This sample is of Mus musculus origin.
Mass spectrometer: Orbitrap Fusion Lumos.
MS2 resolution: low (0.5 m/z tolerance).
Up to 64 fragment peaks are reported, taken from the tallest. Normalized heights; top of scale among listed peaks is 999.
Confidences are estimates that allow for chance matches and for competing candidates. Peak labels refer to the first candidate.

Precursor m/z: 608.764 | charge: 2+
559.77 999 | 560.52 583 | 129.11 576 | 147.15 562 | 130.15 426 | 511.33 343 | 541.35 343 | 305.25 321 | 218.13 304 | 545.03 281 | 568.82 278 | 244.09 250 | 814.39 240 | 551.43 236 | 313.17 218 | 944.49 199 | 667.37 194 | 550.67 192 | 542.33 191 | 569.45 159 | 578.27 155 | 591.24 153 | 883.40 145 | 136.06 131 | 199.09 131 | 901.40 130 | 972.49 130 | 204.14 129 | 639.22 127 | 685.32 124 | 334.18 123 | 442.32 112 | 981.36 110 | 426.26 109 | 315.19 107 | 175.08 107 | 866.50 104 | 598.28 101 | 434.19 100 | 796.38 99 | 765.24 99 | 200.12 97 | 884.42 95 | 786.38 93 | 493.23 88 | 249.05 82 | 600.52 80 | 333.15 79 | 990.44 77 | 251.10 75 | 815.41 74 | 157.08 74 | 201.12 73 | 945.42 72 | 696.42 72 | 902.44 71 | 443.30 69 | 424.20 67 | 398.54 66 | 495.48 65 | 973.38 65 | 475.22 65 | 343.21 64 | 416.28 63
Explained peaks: 147.15 y1, 218.13 y2, 305.25 y3, 434.19 y4, 578.27 y6, 244.09 b2, 639.22 b5, 696.42 b6, 416.28 y4-H2O, 313.17 b3-H3PO4, 426.26 b4-H3PO4, 541.35 b5-H3PO4, 598.28 b6-H3PO4, 685.32 b7-H3PO4, 765.24 b7-H2O, 343.21 b7-H3PO4^2, 814.39 b8-H3PO4, 901.40 b9-H3PO4, 981.36 b9-H2O, 972.49 b10-H3PO4, 129.11 a1, 559.77 precursor-H3PO4^2, 815.41 b8-H3PO4 iso1, 902.44 b9-H3PO4 iso1
Likeliest peptide: RSS(ph)LDGSESAK 90% or RS(ph)SLDGSESAK 10%
These differ only in where the modification sits.
Mods: phosphorylation on S3; Theoretical neutral mass: 1215.5133 Da; Explained intensity: 48%; Cleavages seen: 7 of 10; Protein match: Probable G-protein coupled receptor 162 (Gpr162, Q3UN16); Protein positions: 254-264; Neutral mass: 1215.513 Da